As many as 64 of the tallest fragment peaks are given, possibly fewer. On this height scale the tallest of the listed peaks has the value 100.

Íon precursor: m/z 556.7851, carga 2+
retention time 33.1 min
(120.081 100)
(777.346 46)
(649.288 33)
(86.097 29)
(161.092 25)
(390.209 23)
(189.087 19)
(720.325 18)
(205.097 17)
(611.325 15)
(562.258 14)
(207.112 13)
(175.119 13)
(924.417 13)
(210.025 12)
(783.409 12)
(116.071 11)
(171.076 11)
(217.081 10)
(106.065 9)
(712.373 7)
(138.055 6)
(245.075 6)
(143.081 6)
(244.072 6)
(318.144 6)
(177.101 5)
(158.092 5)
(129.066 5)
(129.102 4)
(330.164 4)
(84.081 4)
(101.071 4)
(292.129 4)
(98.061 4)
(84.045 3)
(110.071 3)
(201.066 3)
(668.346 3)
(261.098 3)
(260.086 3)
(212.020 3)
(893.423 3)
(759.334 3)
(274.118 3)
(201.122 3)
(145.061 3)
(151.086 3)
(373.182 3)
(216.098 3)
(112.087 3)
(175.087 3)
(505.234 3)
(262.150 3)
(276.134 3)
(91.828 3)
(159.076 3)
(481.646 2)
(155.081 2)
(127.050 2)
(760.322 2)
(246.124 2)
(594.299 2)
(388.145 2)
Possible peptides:
- TDIATPTHTR (prob. 90%)
Mods: none | Chemical formula: C46H77N15O17 | Monoisotopic mass: 1111.5622 Da | Matched intensity: 20% | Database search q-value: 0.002 | Neutral mass: 1111.556 Da
Identified fragments: immonium L/I at 86.097, immonium H at 110.071, immonium R-NH3 at 112.087, y1-NH3 at 158.092, y1 at 175.119, a2 at 189.087, b2 at 217.081, b3 at 330.164, y5-NH3 at 594.299, y5 at 611.325, y6 at 712.373, y7 at 783.409

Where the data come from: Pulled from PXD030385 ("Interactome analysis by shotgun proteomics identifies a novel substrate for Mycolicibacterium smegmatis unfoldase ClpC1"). The sample comes from Mycolicibacterium smegmatis MC2 155. The sample: strain: MC2155; treatment: anti-FLAG co-immunoprecipitation. Proteins were cut into peptides with trypsin. Run on Q Exactive.